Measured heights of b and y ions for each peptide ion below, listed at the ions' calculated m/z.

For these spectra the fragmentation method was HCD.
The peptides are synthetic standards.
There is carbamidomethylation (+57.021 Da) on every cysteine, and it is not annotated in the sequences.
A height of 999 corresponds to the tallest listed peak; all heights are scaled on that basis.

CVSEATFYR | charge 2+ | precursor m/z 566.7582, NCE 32
175.119; 60 <y1+>
260.106; 170 <b2+>
338.182; 30 <y2+>
347.138; 60 <b3+>
485.251; 40 <y3+>
586.298; 100 <y4+>
657.336; 210 <y5+>
786.378; 120 <y6+>
873.410; 999 <y7+>
972.479; 50 <y8+>

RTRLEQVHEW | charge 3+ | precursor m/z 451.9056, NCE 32
205.097; 150 <y1+>
207.632; 10 <b3++>
328.696; 60 <b5++>
334.140; 10 <y2+>
392.725; 210 <b6++>
442.259; 500 <b7++>
471.199; 20 <y3+>
510.789; 999 <b8++>
575.310; 310 <b9++>
656.384; 10 <b5+>
784.442; 20 <b6+>
883.511; 60 <b7+>

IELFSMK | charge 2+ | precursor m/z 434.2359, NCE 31
147.113; 190 <y1+>
243.134; 549 <b2+>
278.153; 210 <y2+>
356.218; 30 <b3+>
365.185; 490 <y3+>
512.254; 390 <y4+>
625.338; 999 <y5+>
754.380; 849 <y6+>

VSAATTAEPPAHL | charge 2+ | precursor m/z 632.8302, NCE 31
187.108; 90 <b2+>
258.145; 130 <b3+>
269.161; 90 <y2+>
329.182; 100 <b4+>
340.198; 10 <y3+>
430.230; 30 <b5+>
437.251; 70 <y4+>
468.743; 10 <y9++>
531.277; 30 <b6+>
534.303; 999 <y5+>
567.283; 20 <b12++>
602.314; 10 <b7+>
663.346; 80 <y6+>
731.357; 10 <b8+>
734.383; 180 <y7+>
835.431; 210 <y8+>
936.479; 210 <y9+>
1007.516; 70 <y10+>
1078.553; 50 <y11+>
1165.585; 30 <y12+>

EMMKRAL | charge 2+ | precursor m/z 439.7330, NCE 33
132.102; 30 <y1+>
203.139; 30 <y2+>
244.171; 10 <y4++>
261.090; 90 <b2+>
309.691; 160 <y5++>
338.667; 50 <b5++>
359.240; 290 <y3+>
374.186; 370 <b6++>
375.212; 180 <y6++>
487.335; 609 <y4+>
618.376; 999 <y5+>
747.364; 110 <b6+>
749.416; 120 <y6+>

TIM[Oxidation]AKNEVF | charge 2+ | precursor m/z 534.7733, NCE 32
166.086; 999 <y1+>
215.139; 579 <b2+>
265.155; 120 <y2+>
338.178; 20 <b6++>
362.174; 240 <b3+>
402.700; 200 <b7++>
433.212; 100 <b4+>
484.250; 20 <y8++>
508.240; 20 <y4+>
561.307; 70 <b5+>
636.335; 120 <y5+>
675.349; 120 <b6+>
707.372; 150 <y6+>
804.392; 779 <b7+>
854.408; 549 <y7+>
903.460; 120 <b8+>

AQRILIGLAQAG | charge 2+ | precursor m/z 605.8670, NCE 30
147.076; 240 <y2+>
200.103; 589 <b2+>
275.135; 160 <y3+>
346.172; 150 <y4+>
376.742; 190 <b7++>
433.285; 210 <b8++>
468.803; 260 <b9++>
469.288; 160 <b4+>
516.278; 40 <y6+>
532.832; 150 <b10++>
568.351; 210 <b11++>
582.372; 170 <b5+>
695.456; 679 <b6+>
752.478; 519 <b7+>
865.562; 909 <b8+>
936.599; 999 <b9+>
1064.657; 280 <b10+>